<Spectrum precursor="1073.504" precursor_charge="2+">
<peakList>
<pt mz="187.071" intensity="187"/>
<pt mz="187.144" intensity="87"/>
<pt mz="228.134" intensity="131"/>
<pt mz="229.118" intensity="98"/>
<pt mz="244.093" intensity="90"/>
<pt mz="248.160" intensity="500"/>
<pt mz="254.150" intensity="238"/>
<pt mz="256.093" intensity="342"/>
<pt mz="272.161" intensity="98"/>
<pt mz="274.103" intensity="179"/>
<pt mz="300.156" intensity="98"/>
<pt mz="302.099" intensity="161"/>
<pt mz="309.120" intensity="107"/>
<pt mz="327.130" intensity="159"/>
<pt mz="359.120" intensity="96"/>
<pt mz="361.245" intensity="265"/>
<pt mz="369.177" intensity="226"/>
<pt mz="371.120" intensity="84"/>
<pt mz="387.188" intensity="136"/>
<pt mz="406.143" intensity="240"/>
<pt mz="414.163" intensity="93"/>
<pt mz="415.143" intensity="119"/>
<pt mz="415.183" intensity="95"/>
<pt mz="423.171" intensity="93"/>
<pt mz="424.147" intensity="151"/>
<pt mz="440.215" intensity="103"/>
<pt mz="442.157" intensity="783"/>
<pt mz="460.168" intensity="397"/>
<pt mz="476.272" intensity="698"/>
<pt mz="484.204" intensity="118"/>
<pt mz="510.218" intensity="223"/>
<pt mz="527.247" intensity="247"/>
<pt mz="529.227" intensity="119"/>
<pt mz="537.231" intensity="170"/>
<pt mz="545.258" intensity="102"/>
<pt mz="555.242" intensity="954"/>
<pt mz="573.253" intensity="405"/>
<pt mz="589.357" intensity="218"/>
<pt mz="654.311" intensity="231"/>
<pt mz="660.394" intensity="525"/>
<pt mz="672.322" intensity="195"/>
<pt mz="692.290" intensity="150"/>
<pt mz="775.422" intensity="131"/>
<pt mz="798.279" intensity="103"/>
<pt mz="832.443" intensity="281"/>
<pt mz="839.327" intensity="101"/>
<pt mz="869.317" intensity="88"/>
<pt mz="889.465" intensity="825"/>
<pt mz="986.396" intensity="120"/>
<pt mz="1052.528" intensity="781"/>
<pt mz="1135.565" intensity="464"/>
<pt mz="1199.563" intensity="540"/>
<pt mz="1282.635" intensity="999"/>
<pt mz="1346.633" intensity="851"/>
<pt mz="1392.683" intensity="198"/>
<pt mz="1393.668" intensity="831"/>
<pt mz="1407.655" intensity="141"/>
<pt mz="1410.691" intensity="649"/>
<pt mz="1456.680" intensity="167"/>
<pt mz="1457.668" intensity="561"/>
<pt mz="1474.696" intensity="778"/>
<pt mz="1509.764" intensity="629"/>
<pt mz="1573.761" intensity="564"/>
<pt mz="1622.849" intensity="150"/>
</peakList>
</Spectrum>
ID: DADGTLVQFM[+15.9949]YGGDAIDITK, 99%
Mods: oxidation on M10 | Theoretical neutral mass: 2144.9936 Da | Backbone bonds with an ion: 17 of 19 | Organism: Saccharomyces cerevisiae
Ions assigned: 248.160 [y_2 +TK], 361.245 [y_3 +I], 476.272 [y_4 +D], 589.357 [y_5 +I], 660.394 [y_6 +A], 775.422 [y_7 +D], 832.443 [y_8 +G], 889.465 [y_9 +G], 1052.528 [y_10 +Y], 1199.563 [y_11 +M[+15.9949]], 1346.633 [y_12 +F], 1474.696 [y_13 +Q], 1573.761 [y_14 +V], 187.071 [b_2 +DA], 302.099 [b_3 +D], 359.120 [b_4 +G], 460.168 [b_5 +T], 573.253 [b_6 +L], 672.322 [b_7 +V], 1135.565 [y_11-CH4SO], 1282.635 [y_12-CH4SO], 1410.691 [y_13-CH4SO], 1456.680 [y_13-H2O], 1457.668 [y_13-NH3], 1509.764 [y_14-CH4SO], 1622.849 [y_15-CH4SO], 442.157 [b_5-H2O], 555.242 [b_6-H2O], 654.311 [b_7-H2O], 274.103 [a_3], 545.258 [a_6], 228.134 [int VQ], 229.118 [int ID], 244.093 [int ADG], 254.150 [int GTL-H2O], 272.161 [int GTL], 300.156 [int DAI], 387.188 [int DGTL], 415.183 [int DAID], 423.171 [int QFM[+15.9949]]

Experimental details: Source organism: Saccharomyces cerevisiae. Experimental condition: material: affinity pull-down eluate. Protease: trypsin. Measured on Orbitrap Fusion Lumos. Note that fragments of known charge are reported as if singly charged.